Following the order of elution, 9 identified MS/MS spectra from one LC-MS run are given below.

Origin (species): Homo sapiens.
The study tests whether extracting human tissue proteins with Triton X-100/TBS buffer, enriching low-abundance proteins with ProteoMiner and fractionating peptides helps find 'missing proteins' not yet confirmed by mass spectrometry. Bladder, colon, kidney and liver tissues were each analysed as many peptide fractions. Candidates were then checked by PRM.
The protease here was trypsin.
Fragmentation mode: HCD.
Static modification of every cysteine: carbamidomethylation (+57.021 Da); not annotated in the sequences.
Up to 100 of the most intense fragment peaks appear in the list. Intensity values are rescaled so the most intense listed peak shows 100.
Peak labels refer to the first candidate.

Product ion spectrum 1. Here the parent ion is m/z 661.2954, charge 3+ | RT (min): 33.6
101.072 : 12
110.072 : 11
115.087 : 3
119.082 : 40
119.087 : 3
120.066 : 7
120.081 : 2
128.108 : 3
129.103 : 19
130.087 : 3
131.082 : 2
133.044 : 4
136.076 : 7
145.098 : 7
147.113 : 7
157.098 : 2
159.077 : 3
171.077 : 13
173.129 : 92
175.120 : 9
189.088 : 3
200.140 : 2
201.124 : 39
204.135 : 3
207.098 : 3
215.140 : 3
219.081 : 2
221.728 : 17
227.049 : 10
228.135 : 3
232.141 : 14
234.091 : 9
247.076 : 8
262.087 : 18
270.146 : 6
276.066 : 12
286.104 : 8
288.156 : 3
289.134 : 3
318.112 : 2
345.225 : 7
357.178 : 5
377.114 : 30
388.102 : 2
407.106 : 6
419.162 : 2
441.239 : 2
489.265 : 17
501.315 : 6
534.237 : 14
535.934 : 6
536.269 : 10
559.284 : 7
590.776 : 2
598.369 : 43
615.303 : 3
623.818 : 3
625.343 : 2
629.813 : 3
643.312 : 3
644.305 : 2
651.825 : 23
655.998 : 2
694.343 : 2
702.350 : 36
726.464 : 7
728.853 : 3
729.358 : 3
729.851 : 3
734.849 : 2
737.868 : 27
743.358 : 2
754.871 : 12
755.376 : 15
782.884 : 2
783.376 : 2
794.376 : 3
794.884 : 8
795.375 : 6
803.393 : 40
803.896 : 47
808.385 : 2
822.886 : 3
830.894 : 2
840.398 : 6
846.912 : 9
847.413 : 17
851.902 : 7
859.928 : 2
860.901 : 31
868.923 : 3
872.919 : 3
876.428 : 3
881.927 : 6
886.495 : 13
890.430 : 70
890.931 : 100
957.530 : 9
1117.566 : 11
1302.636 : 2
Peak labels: y(1) = 175.120, y(2) = 232.141, y(3) = 345.225, y(5) = 501.315, y(6) = 598.369, y(7) = 726.464, y(8) = 886.495, y(9) = 957.530, y(10) = 1117.566, y(10)²⁺ = 559.284, y(12) = 1302.636, y(12)²⁺ = 651.825, y(13)²⁺ = 702.350, y(14)²⁺ = 737.868, y(15)²⁺ = 803.393, y(16)²⁺ = 860.901, b(2) = 262.087, b(3) = 377.114, y(12)-NH3²⁺ = 643.312, y(14)-NH3²⁺ = 729.358, y(15)-H2O²⁺ = 794.376, y(16)-H2O²⁺ = 851.902, a(2) = 234.091, int. DMA = 318.112, int. CDM = 407.106, int. DMAT = 419.162, imm(Q) = 101.072, imm(C(cam)) = 133.044, y(15)²⁺ M+1 = 803.896
Suggested sequence: TCDMATGQCACKPGVIGR 99%
Chemical formula: C77H132N26O27S4; Cleavages seen: 14 of 17; Species: Homo sapiens; Order taken from the database: T1-C2, G7-Q8, G14-V15

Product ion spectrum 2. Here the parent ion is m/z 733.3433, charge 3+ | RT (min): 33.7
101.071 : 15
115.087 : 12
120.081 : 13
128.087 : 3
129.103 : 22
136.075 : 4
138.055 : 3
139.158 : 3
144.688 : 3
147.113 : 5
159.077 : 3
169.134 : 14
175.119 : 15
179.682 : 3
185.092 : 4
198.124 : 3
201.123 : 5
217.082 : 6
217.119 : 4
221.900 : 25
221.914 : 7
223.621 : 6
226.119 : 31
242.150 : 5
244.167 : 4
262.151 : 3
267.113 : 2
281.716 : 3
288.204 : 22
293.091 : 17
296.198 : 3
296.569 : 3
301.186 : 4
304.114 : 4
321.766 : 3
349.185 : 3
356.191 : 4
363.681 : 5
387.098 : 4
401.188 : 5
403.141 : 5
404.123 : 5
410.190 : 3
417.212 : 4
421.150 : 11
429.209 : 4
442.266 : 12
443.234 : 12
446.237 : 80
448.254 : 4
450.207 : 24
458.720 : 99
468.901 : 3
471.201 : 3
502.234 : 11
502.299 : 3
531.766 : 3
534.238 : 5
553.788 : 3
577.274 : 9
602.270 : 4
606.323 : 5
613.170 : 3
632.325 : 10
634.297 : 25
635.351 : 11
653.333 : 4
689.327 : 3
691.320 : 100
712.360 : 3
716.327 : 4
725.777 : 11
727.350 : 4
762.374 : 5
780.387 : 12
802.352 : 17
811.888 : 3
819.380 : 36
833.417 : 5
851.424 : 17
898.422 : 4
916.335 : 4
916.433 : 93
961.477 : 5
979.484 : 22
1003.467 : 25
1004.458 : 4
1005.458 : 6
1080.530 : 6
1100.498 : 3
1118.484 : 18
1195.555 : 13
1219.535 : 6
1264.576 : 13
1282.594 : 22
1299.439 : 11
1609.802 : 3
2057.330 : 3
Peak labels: y(1) = 175.119, y(2) = 262.151, y(3) = 349.185, y(4) = 446.237, y(4)²⁺ = 223.621, y(5) = 577.274, y(6) = 634.297, y(7) = 691.320, y(8) = 819.380, y(8)²⁺ = 410.190, y(9) = 916.433, y(9)²⁺ = 458.720, y(10) = 1003.467, y(10)²⁺ = 502.234, y(11) = 1118.484, y(12) = 1219.535, b(3) = 301.186, b(4) = 448.254, b(6) = 606.323, b(8) = 780.387, b(9) = 851.424, b(10) = 979.484, b(11) = 1080.530, b(12) = 1195.555, b(13) = 1282.594, y(4)-NH3 = 429.209, y(8)-NH3 = 802.352, y(8)-H2O²⁺ = 401.188, y(9)-H2O = 898.422, y(9)-NH3²⁺ = 450.207, b(8)-H2O = 762.374, b(9)-H2O = 833.417, b(9)-H2O²⁺ = 417.212, b(10)-H2O = 961.477, b(11)-H2O²⁺ = 531.766, b(13)-H2O = 1264.576, int. GT = 159.077, int. SP = 185.092, int. PQ-CO = 198.124, int. TD = 217.082, int. PQ = 226.119, int. TDS = 304.114, int. PQGGM = 471.201, imm(Q) = 101.071, imm(F) = 120.081
Suggested sequence: KTAFGTSSAQTDSPQGGMPSSR 99%
Chemical formula: C89H144N28O35S; Cleavages seen: 17 of 21; Species: Homo sapiens; Order taken from the database: K1-A3, G5-T6

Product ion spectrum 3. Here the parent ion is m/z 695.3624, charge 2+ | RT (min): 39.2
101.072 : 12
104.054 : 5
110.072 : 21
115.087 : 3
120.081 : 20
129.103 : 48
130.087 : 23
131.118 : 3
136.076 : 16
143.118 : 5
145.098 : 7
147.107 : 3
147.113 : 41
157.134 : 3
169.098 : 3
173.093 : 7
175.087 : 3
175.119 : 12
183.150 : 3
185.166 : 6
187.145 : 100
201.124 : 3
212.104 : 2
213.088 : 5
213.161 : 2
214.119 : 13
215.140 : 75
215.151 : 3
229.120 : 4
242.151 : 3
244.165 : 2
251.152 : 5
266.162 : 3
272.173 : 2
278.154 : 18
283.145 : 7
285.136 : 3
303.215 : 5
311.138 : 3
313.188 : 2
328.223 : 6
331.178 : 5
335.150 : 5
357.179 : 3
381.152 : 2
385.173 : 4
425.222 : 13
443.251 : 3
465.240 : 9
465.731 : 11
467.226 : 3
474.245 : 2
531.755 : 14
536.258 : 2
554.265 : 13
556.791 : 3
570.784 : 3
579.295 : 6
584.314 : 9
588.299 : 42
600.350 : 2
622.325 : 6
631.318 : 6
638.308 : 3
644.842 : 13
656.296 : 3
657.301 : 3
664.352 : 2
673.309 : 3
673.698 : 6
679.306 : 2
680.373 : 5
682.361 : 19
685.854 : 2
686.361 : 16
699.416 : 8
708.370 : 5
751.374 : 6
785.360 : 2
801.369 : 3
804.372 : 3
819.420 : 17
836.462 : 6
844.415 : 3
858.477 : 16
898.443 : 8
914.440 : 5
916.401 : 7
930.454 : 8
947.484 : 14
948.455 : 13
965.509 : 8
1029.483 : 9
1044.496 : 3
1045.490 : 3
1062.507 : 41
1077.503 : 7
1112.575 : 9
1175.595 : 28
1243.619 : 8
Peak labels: y(1) = 147.113, y(2) = 278.154, y(3) = 425.222, y(4) = 554.265, y(5) = 682.361, y(6) = 819.420, y(7) = 947.484, y(7)²⁺ = 474.245, y(8) = 1062.507, y(8)²⁺ = 531.755, y(9) = 1175.595, y(9)²⁺ = 588.299, y(10)²⁺ = 644.842, b(2) = 215.140, b(3) = 328.223, b(4) = 443.251, b(6) = 708.370, b(7) = 836.462, b(8) = 965.509, b(9) = 1112.575, b(9)²⁺ = 556.791, b(10) = 1243.619, y(1)-H2O = 129.103, y(1)-NH3 = 130.087, y(4)-H2O = 536.258, y(5)-H2O = 664.352, y(7)-NH3 = 930.454, y(7)-H2O²⁺ = 465.240, y(7)-NH3²⁺ = 465.731, y(8)-H2O = 1044.496, y(9)-H2O²⁺ = 579.295, a(2) = 187.145, a(6) = 680.373, parent-H2O²⁺ = 686.361, int. ID-CO = 201.124, int. ID = 229.120, int. HK = 266.162, int. IDQ = 357.179, int. DQH = 381.152, imm(Q) = 101.072, imm(M) = 104.054, imm(H) = 110.072, imm(F) = 120.081, y(8)-H2O M+1 = 1045.490
Suggested sequence: TLIDQHKEFMK 99%
Chemical formula: C62H100N16O18S; Cleavages seen: 10 of 10; Species: Homo sapiens; Order taken from the database: none

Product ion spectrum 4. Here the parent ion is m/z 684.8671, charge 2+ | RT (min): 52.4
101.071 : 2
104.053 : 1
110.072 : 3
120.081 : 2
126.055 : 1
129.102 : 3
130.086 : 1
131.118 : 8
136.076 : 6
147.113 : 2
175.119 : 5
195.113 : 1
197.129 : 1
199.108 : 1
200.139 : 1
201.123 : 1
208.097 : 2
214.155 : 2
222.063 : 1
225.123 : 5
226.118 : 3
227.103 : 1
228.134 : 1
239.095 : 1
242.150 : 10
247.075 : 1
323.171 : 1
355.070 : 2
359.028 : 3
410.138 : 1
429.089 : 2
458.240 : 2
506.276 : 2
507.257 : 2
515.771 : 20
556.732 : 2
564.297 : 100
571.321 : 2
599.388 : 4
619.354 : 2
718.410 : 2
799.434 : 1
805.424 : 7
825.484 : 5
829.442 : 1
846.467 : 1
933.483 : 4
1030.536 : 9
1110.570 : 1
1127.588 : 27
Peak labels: y(1) = 175.119, y(4) = 506.276, y(5) = 619.354, y(7) = 805.424, y(8) = 933.483, y(9) = 1030.536, y(9)²⁺ = 515.771, y(10) = 1127.588, y(10)²⁺ = 564.297, b(2) = 242.150, y(8)-H2O²⁺ = 458.240, y(9)-NH3²⁺ = 507.257, y(10)-NH3 = 1110.570, b(2)-NH3 = 225.123, a(2) = 214.155, int. PP = 195.113, int. TV = 201.123, int. QP = 226.118, int. QPP = 323.171, imm(Q) = 101.071, imm(M) = 104.053
Suggested sequence: LQPPQGELTVMR 99%
Chemical formula: C59H101N17O18S; Cleavages seen: 7 of 11; Species: Homo sapiens; Order taken from the database: L1-Q2, G6-E7, T9-M11

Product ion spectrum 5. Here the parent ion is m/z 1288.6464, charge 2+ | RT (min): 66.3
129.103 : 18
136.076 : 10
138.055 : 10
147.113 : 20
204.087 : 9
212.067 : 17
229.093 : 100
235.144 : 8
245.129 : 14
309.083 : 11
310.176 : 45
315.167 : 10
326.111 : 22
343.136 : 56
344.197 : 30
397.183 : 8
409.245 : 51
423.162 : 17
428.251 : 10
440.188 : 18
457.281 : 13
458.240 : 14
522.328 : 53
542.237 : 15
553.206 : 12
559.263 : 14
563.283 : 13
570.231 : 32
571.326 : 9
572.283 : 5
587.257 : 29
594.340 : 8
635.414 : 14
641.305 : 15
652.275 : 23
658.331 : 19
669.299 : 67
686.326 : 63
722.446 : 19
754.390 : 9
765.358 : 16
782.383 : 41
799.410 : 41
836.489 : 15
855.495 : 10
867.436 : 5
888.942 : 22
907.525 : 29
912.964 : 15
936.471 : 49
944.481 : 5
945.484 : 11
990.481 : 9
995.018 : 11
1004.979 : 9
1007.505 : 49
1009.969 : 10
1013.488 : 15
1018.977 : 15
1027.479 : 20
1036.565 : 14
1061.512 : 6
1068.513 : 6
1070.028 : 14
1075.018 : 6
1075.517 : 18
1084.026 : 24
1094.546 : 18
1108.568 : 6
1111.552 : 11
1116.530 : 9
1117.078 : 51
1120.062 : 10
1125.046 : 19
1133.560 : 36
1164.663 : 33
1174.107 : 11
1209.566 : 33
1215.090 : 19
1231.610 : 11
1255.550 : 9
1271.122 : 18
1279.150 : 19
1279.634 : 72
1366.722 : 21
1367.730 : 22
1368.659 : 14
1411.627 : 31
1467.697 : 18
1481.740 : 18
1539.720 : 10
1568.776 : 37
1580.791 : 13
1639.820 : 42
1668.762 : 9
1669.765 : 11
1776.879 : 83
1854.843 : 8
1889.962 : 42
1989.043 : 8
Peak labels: y(1) = 147.113, y(2) = 310.176, y(3) = 409.245, y(4) = 522.328, y(5) = 635.414, y(6) = 722.446, y(7) = 836.489, y(8) = 907.525, y(9) = 1036.565, y(10) = 1164.663, y(12) = 1366.722, y(13) = 1481.740, y(14) = 1568.776, y(15) = 1639.820, y(16) = 1776.879, y(16)²⁺ = 888.942, y(17) = 1889.962, y(17)²⁺ = 945.484, y(18) = 1989.043, y(18)²⁺ = 995.018, y(20)²⁺ = 1117.078, y(21)²⁺ = 1174.107, b(2) = 229.093, b(3) = 343.136, b(4) = 440.188, b(5) = 587.257, b(6) = 686.326, b(7) = 799.410, b(8) = 936.471, b(9) = 1007.505, b(10) = 1094.546, b(11) = 1209.566, b(13) = 1411.627, b(14) = 1539.720, b(15) = 1668.762, b(19)²⁺ = 1027.479, b(20)²⁺ = 1084.026, b(21)²⁺ = 1133.560, b(22)²⁺ = 1215.090, y(1)-H2O = 129.103, y(20)-NH3²⁺ = 1108.568, b(2)-NH3 = 212.067, b(3)-NH3 = 326.111, b(4)-NH3 = 423.162, b(5)-NH3 = 570.231, b(6)-NH3 = 669.299, b(7)-NH3 = 782.383, b(9)-NH3 = 990.481, b(19)-NH3²⁺ = 1018.977, b(20)-H2O²⁺ = 1075.018, b(20)-NH3²⁺ = 1075.517, b(21)-NH3²⁺ = 1125.046, a(5) = 559.263, a(6) = 658.331, parent-H2O²⁺ = 1279.150, parent-NH3²⁺ = 1279.634, int. PF = 245.129, int. NSL = 315.167, int. PFV = 344.197, int. NSLL = 428.251, int. PFVI = 457.281, int. NPFV = 458.240, int. PFVIH = 594.340, imm(Y) = 136.076, y(12) M+1 = 1367.730, b(15) M+1 = 1669.765
Suggested sequence: NNNPFVIHASDSDKEANSLLVYK with an M+1 precursor 90%
Chemical formula: C113H175N31O38; Cleavages seen: 20 of 22; Species: Homo sapiens; Order taken from the database: S12-D13

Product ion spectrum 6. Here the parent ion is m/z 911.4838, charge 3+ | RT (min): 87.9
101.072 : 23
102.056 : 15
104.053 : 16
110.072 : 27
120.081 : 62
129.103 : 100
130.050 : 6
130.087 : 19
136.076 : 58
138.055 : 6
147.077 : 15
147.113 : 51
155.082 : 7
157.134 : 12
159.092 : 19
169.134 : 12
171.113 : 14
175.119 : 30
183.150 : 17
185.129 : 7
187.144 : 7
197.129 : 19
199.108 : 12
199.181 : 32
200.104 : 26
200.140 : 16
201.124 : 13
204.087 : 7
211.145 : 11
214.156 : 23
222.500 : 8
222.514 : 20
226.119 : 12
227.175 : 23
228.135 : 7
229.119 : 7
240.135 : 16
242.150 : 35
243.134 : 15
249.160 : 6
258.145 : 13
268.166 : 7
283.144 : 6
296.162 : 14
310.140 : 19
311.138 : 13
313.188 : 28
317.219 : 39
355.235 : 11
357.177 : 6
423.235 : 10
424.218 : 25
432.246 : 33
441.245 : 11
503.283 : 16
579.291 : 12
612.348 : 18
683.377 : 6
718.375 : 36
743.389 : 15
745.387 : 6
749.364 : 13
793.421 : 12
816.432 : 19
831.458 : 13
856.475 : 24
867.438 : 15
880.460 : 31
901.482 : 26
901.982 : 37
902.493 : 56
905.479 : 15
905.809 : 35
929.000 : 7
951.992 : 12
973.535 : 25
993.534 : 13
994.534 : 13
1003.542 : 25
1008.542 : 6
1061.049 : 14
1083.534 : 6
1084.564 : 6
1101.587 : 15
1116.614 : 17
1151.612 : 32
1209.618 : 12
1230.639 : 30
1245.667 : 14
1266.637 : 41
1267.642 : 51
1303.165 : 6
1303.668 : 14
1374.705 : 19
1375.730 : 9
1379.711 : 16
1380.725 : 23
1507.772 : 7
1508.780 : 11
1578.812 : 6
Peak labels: y(1) = 147.113, y(3) = 317.219, y(4) = 432.246, y(5) = 503.283, y(7) = 718.375, y(8) = 831.458, y(9) = 902.493, y(10) = 973.535, y(11) = 1101.587, y(12) = 1230.639, y(19)²⁺ = 1061.049, b(2) = 200.140, b(6) = 612.348, b(7) = 743.389, b(8) = 856.475, b(9) = 1003.542, b(11) = 1245.667, b(12) = 1374.705, b(14)²⁺ = 816.432, b(15)²⁺ = 880.460, y(1)-H2O = 129.103, y(1)-NH3 = 130.087, y(11)-NH3 = 1084.564, parent-H2O³⁺ = 905.479, parent-NH3³⁺ = 905.809, int. AN(deam)GI = 357.177, imm(Q) = 101.072, imm(E) = 102.056, imm(M) = 104.053, imm(F) = 120.081
Suggested sequence: KAQANVMLFLEEKEQAALSQAN(deam)GIK 99%
Chemical formula: C119H198N32O39S; Cleavages seen: 17 of 24; Order taken from the database: K1-A2, Q3-V6, L10-E11, S19-Q20, G23-I24

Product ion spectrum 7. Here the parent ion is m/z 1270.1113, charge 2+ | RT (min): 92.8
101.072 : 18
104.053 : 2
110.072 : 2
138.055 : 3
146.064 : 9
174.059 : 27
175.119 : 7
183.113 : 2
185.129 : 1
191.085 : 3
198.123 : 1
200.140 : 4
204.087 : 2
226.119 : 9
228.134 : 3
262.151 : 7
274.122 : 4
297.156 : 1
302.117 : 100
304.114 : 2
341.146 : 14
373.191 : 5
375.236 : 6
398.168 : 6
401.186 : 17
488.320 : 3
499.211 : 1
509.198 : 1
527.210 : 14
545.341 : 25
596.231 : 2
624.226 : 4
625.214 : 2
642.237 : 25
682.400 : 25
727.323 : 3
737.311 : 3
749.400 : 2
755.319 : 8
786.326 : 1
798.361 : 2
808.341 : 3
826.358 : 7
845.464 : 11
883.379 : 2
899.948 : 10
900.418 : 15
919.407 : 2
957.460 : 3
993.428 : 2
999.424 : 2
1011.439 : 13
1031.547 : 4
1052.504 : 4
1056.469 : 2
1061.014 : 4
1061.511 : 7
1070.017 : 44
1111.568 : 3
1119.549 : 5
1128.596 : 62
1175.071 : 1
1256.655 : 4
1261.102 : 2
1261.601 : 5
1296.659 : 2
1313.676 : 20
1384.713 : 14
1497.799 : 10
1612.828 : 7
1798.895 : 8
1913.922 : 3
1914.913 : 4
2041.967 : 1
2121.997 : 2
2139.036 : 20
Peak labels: y(1) = 175.119, y(2) = 262.151, y(3) = 375.236, y(4) = 488.320, y(5) = 545.341, y(6) = 682.400, y(7) = 845.464, y(8) = 1031.547, y(9) = 1128.596, y(10) = 1256.655, y(11) = 1313.676, y(12) = 1384.713, y(13) = 1497.799, y(13)²⁺ = 749.400, y(14) = 1612.828, y(16) = 1798.895, y(16)²⁺ = 899.948, y(17) = 1913.922, y(17)²⁺ = 957.460, y(18) = 2041.967, y(19) = 2139.036, y(19)²⁺ = 1070.017, y(20)²⁺ = 1119.549, b(1) = 174.059, b(2) = 302.117, b(3) = 401.186, y(9)-NH3 = 1111.568, y(11)-NH3 = 1296.659, y(19)-NH3 = 2121.997, y(19)-H2O²⁺ = 1061.014, y(19)-NH3²⁺ = 1061.511, y(21)-NH3²⁺ = 1175.071, a(1) = 146.064, a(2) = 274.122, a(3) = 373.191, parent-H2O²⁺ = 1261.102, parent-NH3²⁺ = 1261.601, int. LA = 185.129, int. PQ-CO = 198.123, int. QV-CO = 200.140, int. PQ = 226.119, int. QV = 228.134, int. PQD = 341.146, int. PQDG = 398.168, int. PQDGE = 527.210, int. PQDGED = 642.237, imm(Q) = 101.072, imm(M) = 104.053, imm(H) = 110.072, y(17) M+1 = 1914.913
Suggested sequence: (ac)-MQVPQDGEDLAGQPWYHGLLSR 99%
Chemical formula: C112H167N31O35S; Cleavages seen: 20 of 21; Species: Homo sapiens; Order taken from the database: G7-E8

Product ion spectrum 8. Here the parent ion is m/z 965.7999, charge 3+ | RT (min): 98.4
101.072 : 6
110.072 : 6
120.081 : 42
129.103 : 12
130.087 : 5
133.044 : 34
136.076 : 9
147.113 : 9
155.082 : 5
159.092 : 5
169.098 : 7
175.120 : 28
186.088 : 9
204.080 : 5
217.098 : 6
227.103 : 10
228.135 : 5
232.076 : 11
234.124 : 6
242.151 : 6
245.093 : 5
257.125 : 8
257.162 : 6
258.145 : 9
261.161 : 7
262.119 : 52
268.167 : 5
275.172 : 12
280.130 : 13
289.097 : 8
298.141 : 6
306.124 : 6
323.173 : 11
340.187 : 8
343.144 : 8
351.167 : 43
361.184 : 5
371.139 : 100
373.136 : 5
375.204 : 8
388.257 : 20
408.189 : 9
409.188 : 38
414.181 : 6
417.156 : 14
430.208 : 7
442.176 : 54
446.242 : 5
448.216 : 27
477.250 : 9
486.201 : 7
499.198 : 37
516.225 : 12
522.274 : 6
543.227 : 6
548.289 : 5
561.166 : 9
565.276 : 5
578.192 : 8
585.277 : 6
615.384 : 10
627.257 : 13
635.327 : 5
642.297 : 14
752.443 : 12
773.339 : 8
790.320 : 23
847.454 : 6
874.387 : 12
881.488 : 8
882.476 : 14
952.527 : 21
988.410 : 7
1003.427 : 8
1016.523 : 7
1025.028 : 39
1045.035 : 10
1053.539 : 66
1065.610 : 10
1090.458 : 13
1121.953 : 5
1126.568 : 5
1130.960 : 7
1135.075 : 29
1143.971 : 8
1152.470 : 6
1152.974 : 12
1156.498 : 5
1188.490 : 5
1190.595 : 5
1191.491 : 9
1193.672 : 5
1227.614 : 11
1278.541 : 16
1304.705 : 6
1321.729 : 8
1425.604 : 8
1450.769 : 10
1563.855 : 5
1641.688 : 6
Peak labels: y(1) = 147.113, y(2) = 275.172, y(3) = 388.257, y(5) = 615.384, y(6) = 752.443, y(7) = 881.488, y(8) = 952.527, y(9) = 1065.610, y(10) = 1193.672, y(11) = 1321.729, y(12) = 1450.769, y(13) = 1563.855, y(15)²⁺ = 882.476, y(18)²⁺ = 1025.028, y(19)²⁺ = 1053.539, y(20)²⁺ = 1135.075, y(22)²⁺ = 1227.614, b(3) = 371.139, b(4) = 442.176, b(5) = 499.198, b(6) = 627.257, b(7) = 790.320, y(1)-H2O = 129.103, y(1)-NH3 = 130.087, y(2)-H2O = 257.162, y(2)-NH3 = 258.145, y(11)-NH3 = 1304.705, y(18)-NH3²⁺ = 1016.523, y(19)-NH3²⁺ = 1045.035, y(20)-NH3²⁺ = 1126.568, y(21)-NH3²⁺ = 1190.595, a(3) = 343.144, a(4) = 414.181, int. GP = 155.082, int. GQ = 186.088, int. CA-CO = 204.080, int. NI = 228.135, int. CA = 232.076, int. QI = 242.151, int. QQ = 257.125, int. CAG = 289.097, int. CAGQ = 417.156, int. PGMAE = 486.201, imm(Q) = 101.072, imm(H) = 110.072, imm(C(cam)) = 133.044, imm(Y) = 136.076
Suggested sequence: (pyro)-QVCAGQYGPGMAELEQQIAEHNILQK 99%
Chemical formula: C124H195N35O41S2; Cleavages seen: 19 of 25; Species: Homo sapiens; Order taken from the database: Q1-C3, P9-M11, A12-E13, N22-I23

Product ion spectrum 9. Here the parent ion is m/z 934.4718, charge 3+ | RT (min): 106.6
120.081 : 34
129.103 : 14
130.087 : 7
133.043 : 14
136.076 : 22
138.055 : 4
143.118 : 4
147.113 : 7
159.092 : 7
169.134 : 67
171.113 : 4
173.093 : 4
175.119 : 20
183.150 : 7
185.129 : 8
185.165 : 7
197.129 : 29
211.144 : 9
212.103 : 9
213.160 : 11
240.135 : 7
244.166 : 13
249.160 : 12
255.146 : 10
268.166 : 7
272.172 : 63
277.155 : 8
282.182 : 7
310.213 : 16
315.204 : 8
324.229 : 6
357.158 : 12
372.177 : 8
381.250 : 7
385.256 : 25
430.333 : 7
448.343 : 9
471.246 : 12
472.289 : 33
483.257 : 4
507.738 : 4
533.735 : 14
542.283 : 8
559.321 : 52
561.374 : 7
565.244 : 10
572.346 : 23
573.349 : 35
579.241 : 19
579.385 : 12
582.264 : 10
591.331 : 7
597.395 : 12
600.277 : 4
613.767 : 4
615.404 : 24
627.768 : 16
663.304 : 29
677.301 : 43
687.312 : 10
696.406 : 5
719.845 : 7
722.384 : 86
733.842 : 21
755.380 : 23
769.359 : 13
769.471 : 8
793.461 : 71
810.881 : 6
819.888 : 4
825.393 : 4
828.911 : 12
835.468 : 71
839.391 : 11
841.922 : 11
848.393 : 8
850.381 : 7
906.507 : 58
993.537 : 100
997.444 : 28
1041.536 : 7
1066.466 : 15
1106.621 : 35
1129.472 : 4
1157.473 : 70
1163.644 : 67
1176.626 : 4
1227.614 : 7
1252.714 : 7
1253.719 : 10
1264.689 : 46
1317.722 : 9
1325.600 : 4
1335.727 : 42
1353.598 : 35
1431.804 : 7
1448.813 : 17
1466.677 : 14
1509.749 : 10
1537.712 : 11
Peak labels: y(1) = 175.119, y(2) = 272.172, y(3) = 385.256, y(4) = 472.289, y(5) = 559.321, y(6) = 722.384, y(7) = 835.468, y(8) = 906.507, y(9) = 993.537, y(10) = 1106.621, y(11) = 1163.644, y(12) = 1264.689, y(13) = 1335.727, y(14) = 1448.813, y(22)²⁺ = 1227.614, b(2) = 277.155, b(5) = 600.277, b(6) = 687.312, b(7) = 850.381, b(8) = 997.444, b(9) = 1157.473, b(9)²⁺ = 579.241, b(10)²⁺ = 627.768, b(11) = 1353.598, b(11)²⁺ = 677.301, b(12) = 1466.677, b(12)²⁺ = 733.842, b(13) = 1537.712, b(13)²⁺ = 769.359, b(14)²⁺ = 819.888, b(15)²⁺ = 848.393, y(2)-NH3 = 255.146, y(13)-H2O = 1317.722, b(5)-H2O = 582.264, b(14)-H2O²⁺ = 810.881, b(15)-H2O²⁺ = 839.391, a(2) = 249.160, a(9) = 1129.472, a(11) = 1325.600, int. GL-CO = 143.118, int. PV-CO = 169.134, int. GL = 171.113, int. AT = 173.093, int. LP-CO = 183.150, int. IA = 185.129, int. VL-CO = 185.165, int. PV = 197.129, int. LP = 211.144, int. VL = 213.160, int. PVL = 310.213, int. CPV = 357.158, int. PVLA = 381.250, imm(F) = 120.081, imm(C(cam)) = 133.043, imm(Y) = 136.076
Suggested sequence: YIADHSYFCPVLATGLSALYSSLPR 99%
Chemical formula: C129H193N31O37S; Cleavages seen: 22 of 24; Species: Homo sapiens; Order taken from the database: Y1-I2, D4-H5